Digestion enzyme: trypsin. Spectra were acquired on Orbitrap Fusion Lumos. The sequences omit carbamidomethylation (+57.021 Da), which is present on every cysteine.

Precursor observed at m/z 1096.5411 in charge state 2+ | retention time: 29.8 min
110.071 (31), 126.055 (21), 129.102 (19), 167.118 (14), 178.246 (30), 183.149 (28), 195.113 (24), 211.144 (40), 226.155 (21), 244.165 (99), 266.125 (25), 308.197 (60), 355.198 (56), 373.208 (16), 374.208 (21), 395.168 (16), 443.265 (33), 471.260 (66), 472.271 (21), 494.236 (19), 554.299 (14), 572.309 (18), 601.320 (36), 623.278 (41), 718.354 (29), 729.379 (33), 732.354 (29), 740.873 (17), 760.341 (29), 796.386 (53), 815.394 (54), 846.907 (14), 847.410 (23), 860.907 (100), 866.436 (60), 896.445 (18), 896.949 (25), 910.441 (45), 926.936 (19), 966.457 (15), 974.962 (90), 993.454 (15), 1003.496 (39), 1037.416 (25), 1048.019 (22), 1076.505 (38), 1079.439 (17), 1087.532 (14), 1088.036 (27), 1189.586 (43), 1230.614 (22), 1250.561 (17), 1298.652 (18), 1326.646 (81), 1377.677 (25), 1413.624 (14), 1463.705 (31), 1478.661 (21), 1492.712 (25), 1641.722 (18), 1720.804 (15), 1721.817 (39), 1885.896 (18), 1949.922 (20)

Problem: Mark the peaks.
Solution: 860.91 b14^2+; 244.17 y2; 974.96 b16^2+; 1326.65 b11; 471.26 b4; 308.20 b3; 866.44 y7; 355.20 y3-H2O; 815.39 b7; 796.39 b13^2+; 910.44 b15^2+; 1189.59 b10; 211.14 PI internal; 1003.50 y8; 1721.82 y14; 1076.51 b9; 601.32 y5; 443.27 a4; 729.38 y6; 1463.71 b12; 110.07 H immonium; 732.35 b12^2+; 183.15 PI-CO internal; 1088.04 precursor-NH3^2+; 266.13 HQ internal; 1492.71 y12; 195.11 b2; 1230.61 y10; 1048.02 y17^2+; 374.21 PIY internal; 472.27 y4; 226.16 y2-H2O; 129.10 y1-H2O; 494.24 HQEV internal; 1298.65 a11; 572.31 b5; 373.21 y3; 395.17 HQE internal; 1720.80 b14; 966.46 b16-NH3^2+; 1087.53 precursor-H2O^2+; 167.12 a2; 554.30 b5-H2O

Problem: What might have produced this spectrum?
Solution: PPIYTQDFNLHHQEVEPK (99%)

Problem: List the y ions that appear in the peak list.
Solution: y2, y3, y4, y5, y6, y7, y8, y10, y12, y14 and y17.

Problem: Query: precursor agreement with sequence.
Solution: A theoretical m/z of 1096.5422 puts the error at -1.0 ppm.

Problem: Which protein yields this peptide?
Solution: Thiol:disulfide interchange protein DsbD (PIOMA14_I_1931, A0A0T7AN77), residues 546 to 563; it is shared, with other genes numbering 12.

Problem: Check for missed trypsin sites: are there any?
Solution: No missed cleavages.